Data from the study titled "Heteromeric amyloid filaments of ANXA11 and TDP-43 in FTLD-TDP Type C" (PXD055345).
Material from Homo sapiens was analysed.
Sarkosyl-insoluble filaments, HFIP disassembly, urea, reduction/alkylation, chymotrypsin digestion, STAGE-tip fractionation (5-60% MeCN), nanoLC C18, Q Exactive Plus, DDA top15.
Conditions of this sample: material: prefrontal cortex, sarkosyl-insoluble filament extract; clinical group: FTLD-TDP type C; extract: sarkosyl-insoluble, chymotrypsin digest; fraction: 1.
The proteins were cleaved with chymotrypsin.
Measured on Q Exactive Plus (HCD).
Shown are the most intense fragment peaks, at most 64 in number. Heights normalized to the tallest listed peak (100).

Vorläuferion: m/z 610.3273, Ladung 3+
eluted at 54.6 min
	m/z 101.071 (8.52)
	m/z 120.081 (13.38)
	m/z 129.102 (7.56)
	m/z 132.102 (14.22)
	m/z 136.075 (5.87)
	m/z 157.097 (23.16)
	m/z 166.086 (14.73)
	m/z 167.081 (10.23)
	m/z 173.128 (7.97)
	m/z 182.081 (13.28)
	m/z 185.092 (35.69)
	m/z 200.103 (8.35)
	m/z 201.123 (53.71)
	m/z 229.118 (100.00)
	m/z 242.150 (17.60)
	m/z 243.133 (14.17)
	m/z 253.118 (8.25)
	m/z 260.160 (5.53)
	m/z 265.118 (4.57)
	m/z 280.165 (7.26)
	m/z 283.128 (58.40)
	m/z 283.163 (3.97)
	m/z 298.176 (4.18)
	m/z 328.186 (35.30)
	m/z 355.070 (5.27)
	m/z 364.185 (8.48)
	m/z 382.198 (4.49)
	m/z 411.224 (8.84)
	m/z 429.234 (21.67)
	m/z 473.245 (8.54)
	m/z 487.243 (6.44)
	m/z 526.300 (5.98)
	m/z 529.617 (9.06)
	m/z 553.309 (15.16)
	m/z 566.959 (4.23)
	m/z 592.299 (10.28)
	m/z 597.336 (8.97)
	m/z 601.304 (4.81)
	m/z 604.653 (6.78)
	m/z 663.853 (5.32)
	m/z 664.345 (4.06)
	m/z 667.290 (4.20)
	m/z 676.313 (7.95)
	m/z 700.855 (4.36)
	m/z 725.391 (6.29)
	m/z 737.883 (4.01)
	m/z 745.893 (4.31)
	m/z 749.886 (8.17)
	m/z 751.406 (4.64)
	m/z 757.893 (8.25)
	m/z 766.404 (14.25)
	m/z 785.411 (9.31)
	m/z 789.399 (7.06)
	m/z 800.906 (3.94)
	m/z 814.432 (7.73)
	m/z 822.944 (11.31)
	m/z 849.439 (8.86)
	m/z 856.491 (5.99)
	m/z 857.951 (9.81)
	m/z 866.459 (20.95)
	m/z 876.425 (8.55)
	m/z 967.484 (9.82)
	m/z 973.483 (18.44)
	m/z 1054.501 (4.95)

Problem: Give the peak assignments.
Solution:
132.102,y1 +L
260.160,y2 +Q
856.491,y8
737.883,y14++
766.404,y15++ +G
822.944,y16++ +I
866.459,y17++ +S
185.092,b2 +PS
298.176,b3 +I
973.483,b10
487.243,b10++
663.853,b13++ +PKQ
749.886,b15++ +TA
785.411,b16++ +A
849.439,b17++ +Q
242.150,y2-H2O
243.133,y2-NH3
757.893,y15-NH3++
814.432,y16-NH3++
857.951,y17-NH3++
167.081,b2-H2O
280.165,b3-H2O
157.097,a2
604.653,precursor-NH3+++
526.300,PKQTA internal
597.336,PKQTAA internal
101.071,Imm-Q
120.081,Imm-F

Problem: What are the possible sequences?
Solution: PSIGSGRNGFPKQTAAQL (near certain)

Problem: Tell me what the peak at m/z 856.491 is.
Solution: At m/z 856.491 the ion is y8, which denotes the last 8 residues (PKQTAAQL), charge 1+.

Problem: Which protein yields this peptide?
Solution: Core histone macro-H2A.1 (MACROH2A1, O75367), residues 309 to 326.